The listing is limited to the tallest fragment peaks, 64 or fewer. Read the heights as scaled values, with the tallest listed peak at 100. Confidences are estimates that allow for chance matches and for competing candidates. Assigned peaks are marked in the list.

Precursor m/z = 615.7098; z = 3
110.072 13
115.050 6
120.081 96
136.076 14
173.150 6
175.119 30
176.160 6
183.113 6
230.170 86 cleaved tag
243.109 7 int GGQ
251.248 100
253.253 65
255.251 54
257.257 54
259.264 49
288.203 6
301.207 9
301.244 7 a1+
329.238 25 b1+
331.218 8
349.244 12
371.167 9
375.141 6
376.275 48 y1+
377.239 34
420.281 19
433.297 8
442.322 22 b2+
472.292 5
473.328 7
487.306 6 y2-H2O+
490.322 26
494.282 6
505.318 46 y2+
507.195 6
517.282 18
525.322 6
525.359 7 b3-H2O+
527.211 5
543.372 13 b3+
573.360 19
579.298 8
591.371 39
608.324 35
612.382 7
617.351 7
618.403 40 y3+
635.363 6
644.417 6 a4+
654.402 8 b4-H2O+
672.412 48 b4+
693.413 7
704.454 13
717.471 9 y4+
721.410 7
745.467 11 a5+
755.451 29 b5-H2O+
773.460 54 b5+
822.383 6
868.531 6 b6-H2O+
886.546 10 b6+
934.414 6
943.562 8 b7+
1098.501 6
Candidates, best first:
  (tmt)-VITETLGGQVLEK(tmt) (0.99)
PTMs: a TMT 6/10/11-plex tag on the N-terminus and a TMT 6/10/11-plex tag on K13 | Calculated monoisotopic mass: 1844.1025 Da | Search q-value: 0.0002 | Source protein: SMP domain-containing protein (KIW84_056655, A0A9D4X228) | Residues: 98-110 | Taxon: Pisum sativum | Observed mass: 1844.108 Da | Stretches of unproven order: G8-Q9

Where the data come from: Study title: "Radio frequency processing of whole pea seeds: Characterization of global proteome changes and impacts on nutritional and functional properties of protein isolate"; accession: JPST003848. The biological material was derived from Lathyrus oleraceus subsp. oleraceus. Peptides were generated by digestion with trypsin. Instrument: Q Exactive.